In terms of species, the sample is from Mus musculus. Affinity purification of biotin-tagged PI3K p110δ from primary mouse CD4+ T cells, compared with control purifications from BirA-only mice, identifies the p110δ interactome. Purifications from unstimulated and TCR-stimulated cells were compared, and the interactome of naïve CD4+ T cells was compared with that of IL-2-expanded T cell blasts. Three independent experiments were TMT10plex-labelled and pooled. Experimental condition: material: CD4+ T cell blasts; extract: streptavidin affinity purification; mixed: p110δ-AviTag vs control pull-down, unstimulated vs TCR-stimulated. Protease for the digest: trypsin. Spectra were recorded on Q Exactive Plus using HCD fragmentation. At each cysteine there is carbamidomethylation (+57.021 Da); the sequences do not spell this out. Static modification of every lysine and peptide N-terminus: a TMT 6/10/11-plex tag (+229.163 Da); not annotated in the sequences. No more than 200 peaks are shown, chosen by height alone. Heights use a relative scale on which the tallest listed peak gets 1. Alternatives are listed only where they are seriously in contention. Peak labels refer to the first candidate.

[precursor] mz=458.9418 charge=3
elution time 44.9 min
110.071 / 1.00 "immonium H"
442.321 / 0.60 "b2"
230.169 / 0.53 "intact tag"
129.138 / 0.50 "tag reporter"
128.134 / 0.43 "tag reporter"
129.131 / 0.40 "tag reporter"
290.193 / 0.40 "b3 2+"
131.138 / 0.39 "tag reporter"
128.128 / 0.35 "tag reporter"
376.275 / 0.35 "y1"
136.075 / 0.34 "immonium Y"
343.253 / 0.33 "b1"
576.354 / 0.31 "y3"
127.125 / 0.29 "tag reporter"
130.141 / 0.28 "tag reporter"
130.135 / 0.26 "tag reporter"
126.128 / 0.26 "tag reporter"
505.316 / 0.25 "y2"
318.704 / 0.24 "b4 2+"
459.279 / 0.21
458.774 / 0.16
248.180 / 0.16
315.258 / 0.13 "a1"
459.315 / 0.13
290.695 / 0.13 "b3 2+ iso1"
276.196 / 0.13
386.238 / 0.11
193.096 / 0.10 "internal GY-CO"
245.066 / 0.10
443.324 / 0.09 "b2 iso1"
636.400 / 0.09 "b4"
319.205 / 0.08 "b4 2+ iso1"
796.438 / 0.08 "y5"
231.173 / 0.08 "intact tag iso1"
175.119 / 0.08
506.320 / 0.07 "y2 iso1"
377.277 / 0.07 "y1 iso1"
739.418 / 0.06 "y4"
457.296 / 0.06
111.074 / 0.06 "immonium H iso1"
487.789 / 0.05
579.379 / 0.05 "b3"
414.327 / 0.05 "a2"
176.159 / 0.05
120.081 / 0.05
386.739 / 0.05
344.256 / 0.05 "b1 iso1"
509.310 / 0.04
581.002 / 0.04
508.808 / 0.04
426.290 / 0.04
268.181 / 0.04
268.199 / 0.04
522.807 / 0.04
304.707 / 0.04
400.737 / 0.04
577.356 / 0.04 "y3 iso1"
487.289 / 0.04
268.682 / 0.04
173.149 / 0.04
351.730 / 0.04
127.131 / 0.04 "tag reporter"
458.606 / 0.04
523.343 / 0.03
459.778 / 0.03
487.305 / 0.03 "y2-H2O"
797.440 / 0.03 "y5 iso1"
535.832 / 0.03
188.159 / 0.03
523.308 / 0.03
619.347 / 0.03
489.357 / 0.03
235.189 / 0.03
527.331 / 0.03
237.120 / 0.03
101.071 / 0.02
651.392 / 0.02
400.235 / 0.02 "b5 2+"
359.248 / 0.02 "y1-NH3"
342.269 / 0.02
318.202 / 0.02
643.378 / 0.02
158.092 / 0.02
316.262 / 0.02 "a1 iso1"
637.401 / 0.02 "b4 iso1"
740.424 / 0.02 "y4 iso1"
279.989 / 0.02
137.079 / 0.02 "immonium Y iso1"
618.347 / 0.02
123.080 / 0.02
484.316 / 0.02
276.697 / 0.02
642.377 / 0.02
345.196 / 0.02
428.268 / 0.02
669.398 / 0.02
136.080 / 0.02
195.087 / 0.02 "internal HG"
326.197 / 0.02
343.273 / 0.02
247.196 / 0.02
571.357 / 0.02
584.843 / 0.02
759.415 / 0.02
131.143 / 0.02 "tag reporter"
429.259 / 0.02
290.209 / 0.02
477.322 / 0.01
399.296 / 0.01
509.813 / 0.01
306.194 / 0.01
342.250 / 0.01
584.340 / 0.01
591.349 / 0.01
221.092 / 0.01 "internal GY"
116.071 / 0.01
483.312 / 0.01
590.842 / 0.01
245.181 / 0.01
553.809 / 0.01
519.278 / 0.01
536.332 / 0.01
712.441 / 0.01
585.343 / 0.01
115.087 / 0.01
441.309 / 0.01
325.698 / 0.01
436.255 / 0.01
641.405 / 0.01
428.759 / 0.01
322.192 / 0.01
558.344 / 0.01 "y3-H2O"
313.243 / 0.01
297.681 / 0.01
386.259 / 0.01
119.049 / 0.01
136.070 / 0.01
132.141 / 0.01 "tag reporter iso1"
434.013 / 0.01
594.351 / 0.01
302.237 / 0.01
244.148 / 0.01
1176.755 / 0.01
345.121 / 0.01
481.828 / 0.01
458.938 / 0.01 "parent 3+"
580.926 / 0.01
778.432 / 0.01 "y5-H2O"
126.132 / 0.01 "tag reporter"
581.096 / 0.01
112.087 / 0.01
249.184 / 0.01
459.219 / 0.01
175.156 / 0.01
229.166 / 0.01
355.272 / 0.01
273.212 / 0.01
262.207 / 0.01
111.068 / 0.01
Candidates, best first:
* IVHGYAEK | 99%
Mods: only the fixed ones; Elemental formula: C58[13C]8H105N13[15N]2O16; Precursor mass error: -2.7 ppm; Matched intensity: 74%; Backbone bonds with an ion: 7 of 7; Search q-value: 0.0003; Observed mass: 1373.804 Da; Stretches of unproven order: none